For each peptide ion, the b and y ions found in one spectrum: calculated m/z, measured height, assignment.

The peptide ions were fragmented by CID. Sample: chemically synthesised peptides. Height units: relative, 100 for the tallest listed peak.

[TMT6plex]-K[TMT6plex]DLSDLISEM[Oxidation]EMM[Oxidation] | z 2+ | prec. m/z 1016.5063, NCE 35
[
573.1717 → 8 [y4]
587.4281 → 12 [b1]
622.3867 → 32 [b7 2+]
702.2143 → 60 [y5]
730.4241 → 44 [b9 2+]
789.2463 → 16 [y6]
803.9418 → 24 [b10 2+]
815.5391 → 12 [b3]
868.4631 → 92 [b11 2+]
902.3304 → 52 [y7]
902.5712 → 40 [b4]
933.9833 → 100 [b12 2+]
1017.5981 → 24 [b5]
1130.4414 → 36 [y9]
1243.7662 → 100 [b7]
1330.5575 → 16 [y11]
1459.8408 → 24 [b9]
1606.8762 → 4 [b10]
1735.9188 → 4 [b11]
]

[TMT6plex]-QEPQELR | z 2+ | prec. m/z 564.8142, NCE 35
[
175.1190 → 8 [y1]
288.2030 → 68 [y2]
358.2288 → 19 [b1]
417.2456 → 2 [y3]
487.2714 → 79 [b2]
545.3042 → 3 [y4]
584.3242 → 3 [b3]
642.3569 → 64 [y5]
712.3827 → 18 [b4]
771.3995 → 13 [y6]
841.4253 → 100 [b5]
954.5094 → 18 [b6]
]

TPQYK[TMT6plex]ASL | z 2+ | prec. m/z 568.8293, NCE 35
[
199.1077 → 4 [b2]
219.1339 → 6 [y2]
290.1711 → 3 [y3]
324.2181 → 3 [y4 2+]
327.1663 → 4 [b3]
405.7498 → 3 [y5 2+]
424.2474 → 68 [b5 2+]
459.7660 → 81 [b6 2+]
469.7791 → 44 [y6 2+]
490.2296 → 50 [b4]
503.2820 → 88 [b7 2+]
518.3054 → 100 [y7 2+]
647.4290 → 49 [y4]
810.4922 → 60 [y5]
847.4875 → 10 [b5]
918.5247 → 8 [b6]
938.5508 → 27 [y6]
1005.5566 → 1 [b7]
]

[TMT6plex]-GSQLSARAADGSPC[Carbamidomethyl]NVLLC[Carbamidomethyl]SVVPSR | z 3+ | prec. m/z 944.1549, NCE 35
[
287.1917 → 1 [b1]
359.2037 → 7 [y3]
374.2237 → 2 [b2]
458.2722 → 3 [y4]
459.2473 → 1 [y8 2+]
465.2719 → 6 [b7 2+]
500.7905 → 3 [b8 2+]
502.2823 → 6 [b3]
536.3090 → 4 [b9 2+]
557.3406 → 7 [y5]
593.8225 → 100 [b10 2+]
615.3663 → 7 [b4]
622.3450 → 4 [y11 2+]
644.3726 → 8 [y6]
665.8492 → 12 [b12 2+]
702.3984 → 6 [b5]
714.3757 → 2 [b13 2+]
750.8867 → 2 [y13 2+]
773.4355 → 5 [b6]
794.4027 → 5 [y14 2+]
804.4033 → 15 [y7]
822.9135 → 1 [y15 2+]
851.4124 → 32 [b15 2+]
880.4269 → 14 [y16 2+]
900.9467 → 21 [b16 2+]
915.9455 → 6 [y17 2+]
917.4873 → 20 [y8]
929.5366 → 3 [b7]
957.4886 → 19 [b17 2+]
1000.5737 → 2 [b8]
1014.0307 → 9 [b18 2+]
1029.5146 → 9 [y19 2+]
1030.5714 → 22 [y9]
1071.6108 → 2 [b9]
1094.0460 → 6 [b19 2+]
1108.5492 → 4 [y21 2+]
1129.6398 → 7 [y10]
1137.5620 → 7 [b20 2+]
1165.0912 → 3 [y22 2+]
1186.6378 → 14 [b10]
1229.1205 → 4 [y23 2+]
1236.6305 → 12 [b22 2+]
1243.6827 → 7 [y11]
1272.6365 → 4 [y24 2+]
1285.1569 → 2 [b23 2+]
1328.6729 → 5 [b24 2+]
1330.6913 → 6 [b12]
1403.7134 → 2 [y12]
1500.7661 → 7 [y13]
1587.7982 → 2 [y14]
1644.8196 → 44 [y15]
]

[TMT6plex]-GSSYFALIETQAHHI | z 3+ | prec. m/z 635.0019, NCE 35
[
269.1608 → 17 [y2]
287.1917 → 3 [b1]
353.6852 → 3 [y6 2+]
374.2237 → 3 [b2]
406.2197 → 12 [y3]
418.2065 → 7 [y7 2+]
461.2557 → 3 [b3]
474.7485 → 15 [y8 2+]
477.2568 → 25 [y4]
531.2905 → 15 [y9 2+]
566.8091 → 15 [y10 2+]
605.3154 → 41 [y5]
624.3190 → 31 [b4]
640.3433 → 3 [y11 2+]
706.3631 → 51 [y6]
721.8750 → 3 [y12 2+]
771.3875 → 39 [b5]
808.9070 → 7 [y14 2+]
817.9224 → 39 [b13 2+]
835.4057 → 85 [y7]
842.4246 → 100 [b6]
886.4519 → 20 [b14 2+]
948.4897 → 41 [y8]
955.5087 → 69 [b7]
1061.5739 → 8 [y9]
1068.5928 → 8 [b8]
1197.6353 → 3 [b9]
]

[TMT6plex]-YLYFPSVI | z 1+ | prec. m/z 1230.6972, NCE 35
[
393.2336 → 8 [b1]
506.3176 → 20 [b2]
562.3235 → 1 [y5]
669.3809 → 56 [b3]
816.4493 → 100 [b4]
913.5021 → 2 [b5]
1000.5341 → 12 [b6]
1099.6025 → 37 [b7]
]

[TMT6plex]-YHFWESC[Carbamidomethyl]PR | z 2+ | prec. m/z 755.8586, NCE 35
[
272.1717 → 9 [y2]
393.2336 → 48 [b1]
432.2024 → 11 [y3]
496.7450 → 15 [b5 2+]
519.2344 → 95 [y4]
530.2924 → 50 [b2]
540.2610 → 7 [b6 2+]
559.7454 → 17 [y8 2+]
620.2764 → 5 [b7 2+]
648.2770 → 22 [y5]
668.8027 → 5 [b8 2+]
677.3608 → 57 [b3]
834.3563 → 69 [y6]
863.4402 → 26 [b4]
981.4247 → 88 [y7]
992.4828 → 84 [b5]
1079.5148 → 10 [b6]
1118.4836 → 100 [y8]
1239.5454 → 14 [b7]
1336.5983 → 7 [b8]
]

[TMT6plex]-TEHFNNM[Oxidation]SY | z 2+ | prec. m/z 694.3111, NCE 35
[
269.1132 → 1 [y2]
331.2179 → 3 [b1]
372.6975 → 2 [b4 2+]
416.1486 → 6 [y3]
429.7190 → 7 [b5 2+]
460.2605 → 10 [b2]
464.6845 → 3 [y7 2+]
486.7405 → 45 [b6 2+]
530.1915 → 6 [y4]
560.2582 → 100 [b7 2+]
597.3194 → 32 [b3]
603.7742 → 37 [b8 2+]
644.2344 → 17 [y5]
744.3878 → 29 [b4]
791.3029 → 8 [y6]
858.4307 → 24 [b5]
928.3618 → 5 [y7]
972.4736 → 15 [b6]
]

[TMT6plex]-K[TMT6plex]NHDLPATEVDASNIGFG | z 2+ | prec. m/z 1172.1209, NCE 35
[
587.4281 → 6 [b1]
665.3253 → 2 [y7]
701.4710 → 9 [b2]
732.9142 → 18 [b9 2+]
780.3522 → 2 [y8]
782.4484 → 19 [b10 2+]
821.8890 → 4 [y16 2+]
838.5300 → 9 [b3]
839.9619 → 91 [b11 2+]
875.4804 → 26 [b12 2+]
879.4207 → 2 [y9]
918.9965 → 8 [b13 2+]
953.5569 → 100 [b4]
976.0179 → 100 [b14 2+]
1032.5599 → 80 [b15 2+]
1061.0707 → 50 [b16 2+]
1066.6410 → 60 [b5]
1109.5110 → 4 [y11]
1134.6049 → 46 [b17 2+]
1234.7308 → 9 [b7]
1277.6008 → 11 [y13]
1335.7786 → 4 [b8]
1390.6849 → 11 [y14]
1464.8210 → 10 [b9]
1563.8895 → 9 [b10]
1642.7708 → 1 [y16]
1678.9165 → 15 [b11]
1749.9536 → 3 [b12]
1756.8137 → 1 [y17]
]

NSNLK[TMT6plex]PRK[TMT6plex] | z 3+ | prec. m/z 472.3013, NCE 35
[
202.0822 → 4 [b2]
315.2184 → 9 [y3 2+]
316.1252 → 3 [b3]
376.2757 → 19 [y1]
393.7372 → 5 [b5 2+]
429.2092 → 7 [b4]
442.2636 → 8 [b6 2+]
493.8474 → 3 [y4 2+]
520.3141 → 9 [b7 2+]
532.3768 → 1 [y2]
550.3894 → 3 [y5 2+]
607.4109 → 9 [y6 2+]
629.4296 → 100 [y3]
650.9269 → 4 [y7 2+]
786.4671 → 4 [b5]
]

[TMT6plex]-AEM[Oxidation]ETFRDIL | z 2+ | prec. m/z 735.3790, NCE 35
[
555.7762 → 14 [b7 2+]
613.2897 → 100 [b8 2+]
669.8317 → 100 [b9 2+]
706.3279 → 14 [b4]
764.4301 → 29 [y6]
]